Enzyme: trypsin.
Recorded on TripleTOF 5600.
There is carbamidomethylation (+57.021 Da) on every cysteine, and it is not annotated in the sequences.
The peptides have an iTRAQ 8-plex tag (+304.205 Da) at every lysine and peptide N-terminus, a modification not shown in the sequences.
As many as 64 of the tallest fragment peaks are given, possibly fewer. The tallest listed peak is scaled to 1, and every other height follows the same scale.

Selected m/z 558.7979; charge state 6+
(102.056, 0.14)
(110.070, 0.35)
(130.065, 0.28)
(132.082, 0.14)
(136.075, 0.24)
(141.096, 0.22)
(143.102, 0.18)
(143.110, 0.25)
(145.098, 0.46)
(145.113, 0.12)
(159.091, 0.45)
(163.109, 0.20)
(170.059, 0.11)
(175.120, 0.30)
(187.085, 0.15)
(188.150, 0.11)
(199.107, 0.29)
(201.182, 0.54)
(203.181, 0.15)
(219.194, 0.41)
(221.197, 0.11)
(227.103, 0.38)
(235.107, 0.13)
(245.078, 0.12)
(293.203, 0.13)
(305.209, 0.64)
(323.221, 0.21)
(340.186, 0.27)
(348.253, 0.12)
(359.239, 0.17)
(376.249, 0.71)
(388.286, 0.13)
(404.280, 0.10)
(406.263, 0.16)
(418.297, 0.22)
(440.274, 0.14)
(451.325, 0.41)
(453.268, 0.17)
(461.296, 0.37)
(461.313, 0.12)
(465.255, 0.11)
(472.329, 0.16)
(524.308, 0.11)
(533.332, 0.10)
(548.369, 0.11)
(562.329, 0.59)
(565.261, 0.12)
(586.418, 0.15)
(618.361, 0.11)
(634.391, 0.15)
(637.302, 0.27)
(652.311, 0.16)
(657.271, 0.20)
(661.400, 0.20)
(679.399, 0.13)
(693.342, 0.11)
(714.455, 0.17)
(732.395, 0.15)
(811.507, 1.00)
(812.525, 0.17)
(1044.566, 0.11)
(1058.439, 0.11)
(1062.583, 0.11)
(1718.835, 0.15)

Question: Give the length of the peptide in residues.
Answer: 23 residues.

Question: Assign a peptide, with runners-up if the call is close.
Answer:
  AWVWNTHADFADECPKPELLAIR (99%)

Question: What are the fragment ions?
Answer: imm. E = 102.056; imm. H = 110.070; imm. W = 159.091; y1 = 175.120; y5(2+) = 293.203; int PEL = 340.186; a1 = 348.253; y3 = 359.239; b1 = 376.249; y7(2+) = 406.263; y4 = 472.329; int PELLA = 524.308; b2 = 562.329; b3 = 661.400; b9(2+) = 693.342; y6 = 714.455; y7 = 811.507; b6-H2O = 1044.566; b6 = 1062.583; b12 = 1718.835

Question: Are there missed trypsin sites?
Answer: None.